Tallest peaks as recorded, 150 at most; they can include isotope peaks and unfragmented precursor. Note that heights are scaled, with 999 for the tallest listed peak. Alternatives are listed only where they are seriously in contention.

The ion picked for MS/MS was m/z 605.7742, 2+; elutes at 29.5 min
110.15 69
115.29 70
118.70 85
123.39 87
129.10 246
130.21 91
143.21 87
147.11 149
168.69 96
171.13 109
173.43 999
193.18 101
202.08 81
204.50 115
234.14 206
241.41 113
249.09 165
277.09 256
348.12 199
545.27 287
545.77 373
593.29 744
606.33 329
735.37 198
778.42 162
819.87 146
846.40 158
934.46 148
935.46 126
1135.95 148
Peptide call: M[Oxidation]EAQAAPFDSK
Conf.: confident
Modifications: oxidation on M1
Formula: C51H79N13O19S
Intensity explained: 42%
Cleavages seen: 6 of 10
Measured neutral mass: 1209.534 Da
Residues whose order the peaks leave open: M1-E2, P7-D9
Assignments:
129.10 y1-H2O
147.11 y1
234.14 y2
249.09 a2
277.09 b2
348.12 b3
593.29 y5
735.37 y7
846.40 y8-NH3
934.46 y9
935.46 y9 isotope

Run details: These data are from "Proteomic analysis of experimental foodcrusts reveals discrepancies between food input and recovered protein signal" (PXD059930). Proteins were proteolysed with trypsin. Mass spectrometer Orbitrap Fusion, fragmentation HCD.